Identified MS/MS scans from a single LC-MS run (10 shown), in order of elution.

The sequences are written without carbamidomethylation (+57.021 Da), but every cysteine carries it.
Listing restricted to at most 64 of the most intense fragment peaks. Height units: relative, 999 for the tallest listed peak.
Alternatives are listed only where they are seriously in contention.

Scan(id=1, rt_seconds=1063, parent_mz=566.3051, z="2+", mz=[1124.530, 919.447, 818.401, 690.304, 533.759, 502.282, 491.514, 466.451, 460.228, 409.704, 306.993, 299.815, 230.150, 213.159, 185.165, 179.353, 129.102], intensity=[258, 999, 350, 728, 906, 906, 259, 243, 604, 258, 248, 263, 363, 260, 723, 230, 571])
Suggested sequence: VITKEEGEAR
Confidence: 90%
Calculated monoisotopic mass: 1130.5932 Da; Precursor mass error: +2.2 ppm; Explained intensity: 52%; From protein: Rab family GTPase (EHI_059670, B1N3J0); Precursor neutral mass: 1130.596 Da
Fragment ions:
* 185.165 = a2
* 213.159 = b2
* 230.150 = internal TK
* 409.704 = y7²⁺
* 460.228 = y8²⁺
* 690.304 = y6
* 818.401 = y7
* 919.447 = y8

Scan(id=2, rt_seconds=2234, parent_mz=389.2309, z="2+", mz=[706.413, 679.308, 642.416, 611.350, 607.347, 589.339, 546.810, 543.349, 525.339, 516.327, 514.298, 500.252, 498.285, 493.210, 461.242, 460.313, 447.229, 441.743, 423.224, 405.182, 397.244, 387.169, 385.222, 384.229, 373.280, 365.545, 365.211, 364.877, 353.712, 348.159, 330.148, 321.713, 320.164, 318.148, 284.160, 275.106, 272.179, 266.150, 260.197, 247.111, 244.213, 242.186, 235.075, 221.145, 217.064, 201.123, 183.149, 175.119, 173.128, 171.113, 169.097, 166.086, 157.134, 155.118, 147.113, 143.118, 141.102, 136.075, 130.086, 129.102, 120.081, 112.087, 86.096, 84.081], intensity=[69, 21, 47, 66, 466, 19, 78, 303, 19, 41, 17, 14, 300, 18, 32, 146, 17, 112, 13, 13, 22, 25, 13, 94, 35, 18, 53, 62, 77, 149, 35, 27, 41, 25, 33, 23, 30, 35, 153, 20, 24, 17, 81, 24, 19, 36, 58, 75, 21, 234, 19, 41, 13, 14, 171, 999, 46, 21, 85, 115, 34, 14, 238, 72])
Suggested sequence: AVM(+15.99)SILK
Confidence: 99%
Calculated monoisotopic mass: 776.4466 Da; Precursor mass error: +0.8 ppm; Explained intensity: 72%; From protein: Coactosin (EHI_168340, C4M4P4); Precursor neutral mass: 776.447 Da
Fragment ions:
* 84.081 = K-NH3 immonium
* 86.096 = L/I immonium
* 129.102 = y1-H2O
* 130.086 = y1-NH3
* 143.118 = a2
* 147.113 = y1
* 171.113 = b2
* 173.128 = internal SI-CO
* 201.123 = internal SI
* 217.064 = internal M(+15.99)S-H2O
* 235.075 = internal M(+15.99)S
* 242.186 = y2-H2O
* 247.111 = internal VM(+15.99)
* 260.197 = y2
* 318.148 = b3
* 321.713 = y6-CH4SO²⁺
* 330.148 = internal M(+15.99)SI-H2O
* 348.159 = internal M(+15.99)SI
* 353.712 = y6²⁺
* 373.280 = y3
* 387.169 = b4-H2O
* 405.182 = b4
* 447.229 = internal VM(+15.99)SI
* 460.313 = y4
* 461.242 = internal M(+15.99)SIL
* 500.252 = b5-H2O
* 543.349 = y5-CH4SO
* 589.339 = y5-H2O
* 607.347 = y5
* 642.416 = y6-CH4SO
* 706.413 = y6

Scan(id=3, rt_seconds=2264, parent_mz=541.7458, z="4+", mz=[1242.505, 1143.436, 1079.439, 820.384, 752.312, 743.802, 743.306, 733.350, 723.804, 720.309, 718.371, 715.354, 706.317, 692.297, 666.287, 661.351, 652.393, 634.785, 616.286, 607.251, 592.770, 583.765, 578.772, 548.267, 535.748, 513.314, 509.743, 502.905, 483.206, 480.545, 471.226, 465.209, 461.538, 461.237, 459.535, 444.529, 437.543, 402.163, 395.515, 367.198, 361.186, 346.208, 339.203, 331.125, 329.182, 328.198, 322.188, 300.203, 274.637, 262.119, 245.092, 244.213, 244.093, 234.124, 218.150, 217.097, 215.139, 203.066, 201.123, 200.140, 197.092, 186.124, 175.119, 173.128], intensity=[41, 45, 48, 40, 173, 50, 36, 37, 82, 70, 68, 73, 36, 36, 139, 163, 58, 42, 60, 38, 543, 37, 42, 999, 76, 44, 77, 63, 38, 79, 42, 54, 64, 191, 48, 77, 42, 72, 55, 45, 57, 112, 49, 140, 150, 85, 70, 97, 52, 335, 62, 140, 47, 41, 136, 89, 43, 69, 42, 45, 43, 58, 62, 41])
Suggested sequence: FNVKDEAHENM(+15.99)DGLSDQAK
Confidence: 99%
Calculated monoisotopic mass: 2162.9539 Da; Precursor mass error: +0.1 ppm; Explained intensity: 69%; From protein: Uncharacterized protein (EHI_083620, C4M946); Precursor neutral mass: 2162.954 Da
Fragment ions:
* 200.140 = y2-H2O
* 201.123 = y2-NH3
* 203.066 = internal SD
* 218.150 = y2
* 234.124 = a2
* 244.093 = internal EN
* 245.092 = b2-NH3
* 262.119 = b2
* 274.637 = y5²⁺
* 328.198 = y3-H2O
* 329.182 = y3-NH3
* 331.125 = internal SDQ
* 346.208 = y3
* 361.186 = b3
* 395.515 = b10³⁺
* 402.163 = internal SDQA
* 444.529 = b11³⁺
* 461.237 = y4
* 471.226 = b8²⁺
* 535.748 = b9²⁺
* 548.267 = y5
* 583.765 = b10-H2O²⁺
* 592.770 = b10²⁺
* 661.351 = y6
* 666.287 = b11²⁺
* 718.371 = y7
* 723.804 = b12²⁺
* 733.350 = b6
* 743.306 = b13-H2O²⁺
* 743.802 = b13-NH3²⁺
* 752.312 = b13²⁺

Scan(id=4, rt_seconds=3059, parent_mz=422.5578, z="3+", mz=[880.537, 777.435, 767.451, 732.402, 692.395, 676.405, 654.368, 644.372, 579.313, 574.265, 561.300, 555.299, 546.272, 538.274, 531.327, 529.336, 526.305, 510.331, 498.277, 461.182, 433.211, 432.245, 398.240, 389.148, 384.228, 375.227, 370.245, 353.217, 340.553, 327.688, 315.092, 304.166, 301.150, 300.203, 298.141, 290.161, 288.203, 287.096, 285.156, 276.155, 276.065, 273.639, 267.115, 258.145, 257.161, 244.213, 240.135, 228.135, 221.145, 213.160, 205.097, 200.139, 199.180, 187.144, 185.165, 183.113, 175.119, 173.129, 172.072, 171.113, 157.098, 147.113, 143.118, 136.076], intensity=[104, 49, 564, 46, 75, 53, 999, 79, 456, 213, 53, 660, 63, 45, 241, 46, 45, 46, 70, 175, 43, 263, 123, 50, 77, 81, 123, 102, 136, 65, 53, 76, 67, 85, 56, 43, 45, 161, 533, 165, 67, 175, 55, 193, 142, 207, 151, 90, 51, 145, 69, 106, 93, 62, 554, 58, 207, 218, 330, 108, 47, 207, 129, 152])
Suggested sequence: GKDCIIFGVEK
Confidence: 99%
Calculated monoisotopic mass: 1264.6486 Da; Precursor mass error: +2.4 ppm; Explained intensity: 20%; Precursor neutral mass: 1264.652 Da
Fragment ions:
* 147.113 = y1
* 258.145 = y2-H2O
* 276.155 = y2
* 290.161 = y5²⁺
* 301.150 = b3
* 375.227 = y3
* 432.245 = y4
* 461.182 = b4
* 546.272 = a5
* 561.300 = y5-H2O
* 574.265 = b5
* 579.313 = y5
* 692.395 = y6

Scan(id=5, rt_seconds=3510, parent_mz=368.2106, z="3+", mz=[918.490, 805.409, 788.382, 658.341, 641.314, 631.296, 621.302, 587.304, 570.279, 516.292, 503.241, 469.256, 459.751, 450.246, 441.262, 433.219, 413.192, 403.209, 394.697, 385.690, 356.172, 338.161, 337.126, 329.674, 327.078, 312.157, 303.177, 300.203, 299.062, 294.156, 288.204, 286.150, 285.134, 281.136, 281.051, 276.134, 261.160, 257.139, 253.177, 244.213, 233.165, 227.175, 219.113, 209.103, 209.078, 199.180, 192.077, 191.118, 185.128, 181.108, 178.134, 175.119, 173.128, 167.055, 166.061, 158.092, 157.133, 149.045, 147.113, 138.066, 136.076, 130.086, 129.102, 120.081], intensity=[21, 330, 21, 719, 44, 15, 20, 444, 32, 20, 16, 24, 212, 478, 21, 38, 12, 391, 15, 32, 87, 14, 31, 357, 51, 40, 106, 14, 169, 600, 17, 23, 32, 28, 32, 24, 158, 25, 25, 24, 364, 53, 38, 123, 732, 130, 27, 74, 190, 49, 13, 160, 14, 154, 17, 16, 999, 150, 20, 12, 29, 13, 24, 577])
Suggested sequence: ALLFAHFQR
Confidence: 99%
Calculated monoisotopic mass: 1101.6083 Da; Precursor mass error: +1.5 ppm; Explained intensity: 80%; From protein: PIWI, putative (EHI_125650, C4LVV2); Precursor neutral mass: 1101.610 Da
Fragment ions:
* 120.081 = F immonium
* 157.133 = a2
* 158.092 = y1-NH3
* 175.119 = y1
* 181.108 = internal AH-CO
* 185.128 = b2
* 191.118 = internal FA-CO
* 199.180 = internal LL-CO
* 209.103 = internal AH
* 219.113 = internal FA
* 227.175 = internal LL
* 233.165 = internal LF-CO
* 257.139 = internal HF-CO
* 261.160 = internal LF
* 276.134 = internal FQ
* 285.134 = internal HF
* 286.150 = y2-NH3
* 294.156 = y4²⁺
* 303.177 = y2
* 329.674 = y5²⁺
* 356.172 = internal FAH
* 394.697 = y6-NH3²⁺
* 403.209 = y6²⁺
* 413.192 = internal HFQ
* 433.219 = y3-NH3
* 450.246 = y3
* 459.751 = y7²⁺
* 469.256 = internal LFAH
* 503.241 = internal FAHF
* 516.292 = y8²⁺
* 570.279 = y4-NH3
* 587.304 = y4
* 641.314 = y5-NH3
* 658.341 = y5
* 788.382 = y6-NH3
* 805.409 = y6
* 918.490 = y7

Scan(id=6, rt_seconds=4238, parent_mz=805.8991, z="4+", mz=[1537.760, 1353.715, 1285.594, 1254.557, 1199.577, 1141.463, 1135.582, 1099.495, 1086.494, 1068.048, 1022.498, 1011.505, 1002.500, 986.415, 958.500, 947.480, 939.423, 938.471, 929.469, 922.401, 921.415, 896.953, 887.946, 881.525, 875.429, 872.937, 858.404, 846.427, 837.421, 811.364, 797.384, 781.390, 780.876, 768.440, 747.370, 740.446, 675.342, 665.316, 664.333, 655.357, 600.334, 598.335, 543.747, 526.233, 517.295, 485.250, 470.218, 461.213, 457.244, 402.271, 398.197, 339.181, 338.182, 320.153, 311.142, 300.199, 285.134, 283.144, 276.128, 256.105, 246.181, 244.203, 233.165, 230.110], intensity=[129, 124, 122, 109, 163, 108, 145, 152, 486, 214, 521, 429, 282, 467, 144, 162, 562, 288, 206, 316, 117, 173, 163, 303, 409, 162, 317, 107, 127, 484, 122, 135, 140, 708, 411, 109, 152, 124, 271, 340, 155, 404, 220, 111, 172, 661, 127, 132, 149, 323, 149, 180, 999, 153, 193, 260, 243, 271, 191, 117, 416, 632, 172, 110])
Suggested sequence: TVHFIGLLSDGNVHSNTTQLFQM(+15.99)M(+15.99)DGVVK
Confidence: 99%
Calculated monoisotopic mass: 3219.5693 Da; Precursor mass error: -0.6 ppm; Explained intensity: 68%; Precursor neutral mass: 3219.567 Da
Fragment ions:
* 246.181 = y2
* 285.134 = internal HF
* 338.182 = b3
* 402.271 = y4
* 461.213 = y8-H2O²⁺
* 470.218 = y8²⁺
* 485.250 = b4
* 517.295 = y5
* 543.747 = y9²⁺
* 598.335 = b5
* 600.334 = y6-CH4SO
* 655.357 = b6
* 664.333 = y6
* 740.446 = a7
* 747.370 = y7-CH4SO
* 768.440 = b7
* 811.364 = y7
* 837.421 = b16-H2O²⁺
* 846.427 = b16²⁺
* 875.429 = y8-CH4SO
* 881.525 = b8
* 887.946 = b17-H2O²⁺
* 896.953 = b17²⁺
* 921.415 = y8-H2O
* 922.401 = y8-NH3
* 938.471 = b18-H2O²⁺
* 939.423 = y8
* 947.480 = b18²⁺
* 1002.500 = b19-H2O²⁺
* 1011.505 = b19²⁺
* 1022.498 = y9-CH4SO
* 1068.048 = b20²⁺
* 1086.494 = y9
* 1135.582 = y10-CH4SO
* 1199.577 = y10
* 1353.715 = b13

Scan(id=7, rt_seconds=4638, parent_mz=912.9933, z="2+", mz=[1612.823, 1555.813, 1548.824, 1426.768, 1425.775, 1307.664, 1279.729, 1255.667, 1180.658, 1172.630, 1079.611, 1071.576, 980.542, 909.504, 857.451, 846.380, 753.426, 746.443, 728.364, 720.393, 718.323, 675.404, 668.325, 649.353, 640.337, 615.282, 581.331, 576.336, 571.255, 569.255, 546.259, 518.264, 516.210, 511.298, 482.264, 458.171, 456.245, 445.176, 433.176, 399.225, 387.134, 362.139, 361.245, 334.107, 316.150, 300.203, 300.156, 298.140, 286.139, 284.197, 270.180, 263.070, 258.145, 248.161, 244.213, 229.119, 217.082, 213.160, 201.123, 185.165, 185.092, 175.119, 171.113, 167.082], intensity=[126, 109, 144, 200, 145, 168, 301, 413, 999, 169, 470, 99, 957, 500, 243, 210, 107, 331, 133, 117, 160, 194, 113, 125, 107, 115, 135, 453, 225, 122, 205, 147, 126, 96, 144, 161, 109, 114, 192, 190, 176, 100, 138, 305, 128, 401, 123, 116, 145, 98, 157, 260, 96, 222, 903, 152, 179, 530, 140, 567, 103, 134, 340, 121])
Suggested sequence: VLADM(+15.99)VTVAYAVSQITK
Confidence: 99%
Calculated monoisotopic mass: 1823.9703 Da; Precursor mass error: +1.0 ppm; Explained intensity: 59%; From protein: Phosphoglucomutase (PGM, O15820); Precursor neutral mass: 1823.972 Da
Fragment ions:
* 171.113 = internal VA
* 185.165 = a2
* 201.123 = internal VT
* 213.160 = b2
* 248.161 = y2
* 258.145 = internal AVS
* 263.070 = internal DM(+15.99)
* 284.197 = b3
* 300.156 = internal LAD
* 334.107 = internal ADM(+15.99)
* 361.245 = y3
* 362.139 = internal DM(+15.99)V
* 399.225 = b4
* 433.176 = internal ADM(+15.99)V
* 482.264 = y9-NH3²⁺
* 518.264 = a5
* 546.259 = b5
* 576.336 = y5
* 581.331 = b6-CH4SO
* 675.404 = y6
* 728.364 = b7-H2O
* 746.443 = y7
* 909.504 = y8
* 980.542 = y9
* 1079.611 = y10
* 1180.658 = y11
* 1279.729 = y12
* 1426.768 = y13
* 1548.824 = y15-CH4SO
* 1612.823 = y15

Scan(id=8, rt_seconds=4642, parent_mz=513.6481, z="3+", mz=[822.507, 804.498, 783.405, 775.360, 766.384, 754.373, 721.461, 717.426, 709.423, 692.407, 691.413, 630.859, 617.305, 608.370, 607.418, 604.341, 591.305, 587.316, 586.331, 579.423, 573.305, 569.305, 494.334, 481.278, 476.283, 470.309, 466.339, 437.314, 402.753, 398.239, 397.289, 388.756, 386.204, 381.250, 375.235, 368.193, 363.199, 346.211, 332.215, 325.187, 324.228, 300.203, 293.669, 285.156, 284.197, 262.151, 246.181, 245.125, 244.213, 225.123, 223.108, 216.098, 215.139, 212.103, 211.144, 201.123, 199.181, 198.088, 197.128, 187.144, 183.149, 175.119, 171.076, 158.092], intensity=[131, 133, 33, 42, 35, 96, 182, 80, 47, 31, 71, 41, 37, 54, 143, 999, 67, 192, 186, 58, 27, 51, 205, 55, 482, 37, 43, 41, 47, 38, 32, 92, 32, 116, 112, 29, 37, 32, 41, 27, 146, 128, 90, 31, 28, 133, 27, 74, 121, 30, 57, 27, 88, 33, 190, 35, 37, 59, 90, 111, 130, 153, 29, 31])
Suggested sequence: IPIIGINTLQTISR
Confidence: 98%
Calculated monoisotopic mass: 1537.9192 Da; Precursor mass error: +2.1 ppm; Explained intensity: 75%; From protein: Glycosyltransferase, putative (EHI_085980, C4M353); Precursor neutral mass: 1537.922 Da
Fragment ions:
* 158.092 = y1-NH3
* 175.119 = y1
* 183.149 = a2
* 187.144 = internal TL-CO
* 197.128 = internal TL-H2O
* 198.088 = internal NT-H2O
* 201.123 = internal IS
* 211.144 = b2
* 215.139 = internal TL
* 216.098 = internal NT
* 245.125 = y2-NH3
* 262.151 = y2
* 284.197 = internal IIG
* 285.156 = internal GIN
* 293.669 = y5-H2O²⁺
* 324.228 = b3
* 375.235 = y3
* 381.250 = internal PIIG
* 386.204 = internal GINT
* 398.239 = internal IGIN
* 437.314 = b4
* 466.339 = a5
* 476.283 = y4
* 494.334 = b5
* 579.423 = a6
* 586.331 = y5-H2O
* 587.316 = y5-NH3
* 604.341 = y5
* 607.418 = b6
* 717.426 = y6
* 721.461 = b7
* 804.498 = b8-H2O
* 822.507 = b8

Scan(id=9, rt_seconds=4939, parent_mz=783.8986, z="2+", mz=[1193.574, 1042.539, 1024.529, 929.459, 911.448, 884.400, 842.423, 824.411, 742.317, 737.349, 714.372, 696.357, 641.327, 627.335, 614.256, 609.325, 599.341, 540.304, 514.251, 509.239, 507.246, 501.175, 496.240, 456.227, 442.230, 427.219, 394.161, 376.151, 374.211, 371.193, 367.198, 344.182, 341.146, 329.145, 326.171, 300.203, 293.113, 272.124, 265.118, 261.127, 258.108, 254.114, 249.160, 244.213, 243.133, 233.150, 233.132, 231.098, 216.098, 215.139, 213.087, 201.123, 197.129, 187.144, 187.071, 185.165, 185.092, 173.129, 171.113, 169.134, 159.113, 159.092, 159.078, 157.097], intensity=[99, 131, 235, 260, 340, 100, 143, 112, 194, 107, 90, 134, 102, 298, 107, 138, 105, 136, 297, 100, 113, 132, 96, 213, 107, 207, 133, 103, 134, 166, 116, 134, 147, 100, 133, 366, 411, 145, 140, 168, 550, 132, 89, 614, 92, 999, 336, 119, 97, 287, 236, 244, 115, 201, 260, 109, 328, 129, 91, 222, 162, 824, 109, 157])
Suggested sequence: SPSLELSQSLYETL
Confidence: 99%
Calculated monoisotopic mass: 1565.7825 Da; Precursor mass error: +0.1 ppm; Explained intensity: 41%; From protein: Coatomer subunit gamma (EHI_012500, A0A8U0WP21); Precursor neutral mass: 1565.783 Da
Fragment ions:
* 157.097 = a2
* 185.092 = b2
* 215.139 = y2-H2O
* 233.150 = y2
* 254.114 = b3-H2O
* 272.124 = b3
* 344.182 = y3-H2O
* 367.198 = b4-H2O
* 376.151 = internal YET-H2O
* 394.161 = internal YET
* 427.219 = internal PSLE
* 496.240 = b5-H2O
* 507.246 = y4-H2O
* 514.251 = b5
* 540.304 = internal PSLEL
* 599.341 = a6
* 609.325 = b6-H2O
* 627.335 = b6
* 696.357 = b7-H2O
* 714.372 = b7
* 824.411 = b8-H2O
* 842.423 = b8
* 911.448 = b9-H2O
* 929.459 = b9
* 1024.529 = b10-H2O
* 1042.539 = b10

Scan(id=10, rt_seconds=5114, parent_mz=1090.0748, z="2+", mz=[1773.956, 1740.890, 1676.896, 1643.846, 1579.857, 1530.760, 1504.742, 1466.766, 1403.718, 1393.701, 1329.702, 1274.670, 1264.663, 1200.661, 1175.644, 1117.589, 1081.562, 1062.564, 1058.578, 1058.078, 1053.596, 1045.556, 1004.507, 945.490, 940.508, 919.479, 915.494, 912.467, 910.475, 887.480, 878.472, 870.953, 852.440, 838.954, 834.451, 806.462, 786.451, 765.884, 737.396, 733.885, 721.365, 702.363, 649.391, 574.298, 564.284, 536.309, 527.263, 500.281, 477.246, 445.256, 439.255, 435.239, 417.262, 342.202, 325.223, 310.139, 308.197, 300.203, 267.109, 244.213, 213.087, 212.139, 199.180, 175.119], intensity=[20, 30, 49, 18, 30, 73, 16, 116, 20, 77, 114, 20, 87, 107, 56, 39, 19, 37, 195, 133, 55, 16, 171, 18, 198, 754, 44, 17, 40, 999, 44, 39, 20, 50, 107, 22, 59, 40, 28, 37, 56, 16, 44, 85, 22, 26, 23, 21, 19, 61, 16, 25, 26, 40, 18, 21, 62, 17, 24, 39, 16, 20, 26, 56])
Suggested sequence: LLDPPLHEFLPTLEELM(+15.99)R
Confidence: 99%
Calculated monoisotopic mass: 2178.1395 Da; Precursor mass error: -2.0 ppm; Explained intensity: 90%; From protein: Pyruvate, phosphate dikinase (PPDK, P37213); Precursor neutral mass: 2178.135 Da
Fragment ions:
* 175.119 = y1
* 199.180 = a2
* 308.197 = internal PPL
* 310.139 = internal DPP
* 342.202 = b3
* 435.239 = y3
* 439.255 = b4
* 445.256 = internal PPLH
* 477.246 = internal PLHE
* 500.281 = y4-CH4SO
* 527.263 = internal LHEF
* 536.309 = b5
* 564.284 = y4
* 574.298 = internal PPLHE
* 649.391 = b6
* 721.365 = internal PPLHEF
* 733.885 = y12-CH4SO²⁺
* 737.396 = internal PLHEFL
* 765.884 = y12²⁺
* 786.451 = b7
* 838.954 = y14-CH4SO²⁺
* 870.953 = y14²⁺
* 887.480 = y15-CH4SO²⁺
* 910.475 = y15-H2O²⁺
* 915.494 = b8
* 919.479 = y15²⁺
* 940.508 = y8-CH4SO
* 1004.507 = y8
* 1053.596 = y9-CH4SO
* 1058.078 = precursor-CH4SO²⁺
* 1058.578 = precursor-CH4SO²⁺ M+1
* 1062.564 = b9
* 1081.562 = precursor-NH3²⁺
* 1117.589 = y9
* 1175.644 = b10
* 1200.661 = y10-CH4SO
* 1264.663 = y10
* 1329.702 = y11-CH4SO
* 1393.701 = y11
* 1466.766 = y12-CH4SO
* 1530.760 = y12
* 1579.857 = y13-CH4SO
* 1643.846 = y13
* 1676.896 = y14-CH4SO
* 1740.890 = y14
* 1773.956 = y15-CH4SO

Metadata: Sample: Entamoeba histolytica HM-1:IMSS. Protease: trypsin. Instrument = Orbitrap Fusion Lumos.